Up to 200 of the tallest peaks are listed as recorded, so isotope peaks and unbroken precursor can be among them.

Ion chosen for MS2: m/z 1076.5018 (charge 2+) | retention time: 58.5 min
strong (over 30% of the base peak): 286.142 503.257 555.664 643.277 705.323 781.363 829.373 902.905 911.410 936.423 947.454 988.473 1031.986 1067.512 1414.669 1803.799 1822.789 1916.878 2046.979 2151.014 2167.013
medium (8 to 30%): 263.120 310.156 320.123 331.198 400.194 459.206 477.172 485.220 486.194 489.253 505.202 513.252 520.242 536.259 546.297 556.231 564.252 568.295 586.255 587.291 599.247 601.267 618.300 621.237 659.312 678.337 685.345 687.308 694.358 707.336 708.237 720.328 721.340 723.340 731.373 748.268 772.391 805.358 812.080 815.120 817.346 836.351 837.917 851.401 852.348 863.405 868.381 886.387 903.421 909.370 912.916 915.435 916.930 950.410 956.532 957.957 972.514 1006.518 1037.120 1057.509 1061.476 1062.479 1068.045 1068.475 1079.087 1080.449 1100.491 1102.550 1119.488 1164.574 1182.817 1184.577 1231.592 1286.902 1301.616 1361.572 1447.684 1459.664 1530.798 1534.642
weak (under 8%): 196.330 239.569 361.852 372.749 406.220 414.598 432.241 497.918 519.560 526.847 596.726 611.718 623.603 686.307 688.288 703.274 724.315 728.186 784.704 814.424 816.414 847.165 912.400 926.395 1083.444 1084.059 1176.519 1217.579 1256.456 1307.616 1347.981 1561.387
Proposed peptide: DGIFANSPWIDENFNTIQA
Reliability: probable
Modified residues: none | Formula: C97H138N24O32 | Theoretical neutral mass: 2150.9909 Da | Error: -0.9 ppm | Matched intensity: 17% | Bonds covered: 8 of 18 | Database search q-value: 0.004 | Neutral mass: 2150.989 Da | Residues whose order the peaks leave open: D1-I3, F4-N6, P8-W9, I10-N13, I17-A19
Peak identities: y3 = 331.198 | y4 = 432.241 | y5 = 546.297 | y10 = 1164.574 | y12 = 1447.684 | b3 = 286.142 | b6 = 618.300 | b7 = 705.323 | b9 = 988.473 | b13 = 1459.664 | b6-NH3 = 601.267 | b7-H2O = 687.308 | b7-NH3 = 688.288 | b16-H2O = 1803.799 | b17-H2O = 1916.878 | prec-H2O^2 = 1067.512

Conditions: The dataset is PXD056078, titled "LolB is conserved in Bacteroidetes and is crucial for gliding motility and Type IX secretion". The biological material was derived from Flavobacterium johnsoniae. Digestion enzyme: trypsin. MS instrument: timsTOF Pro.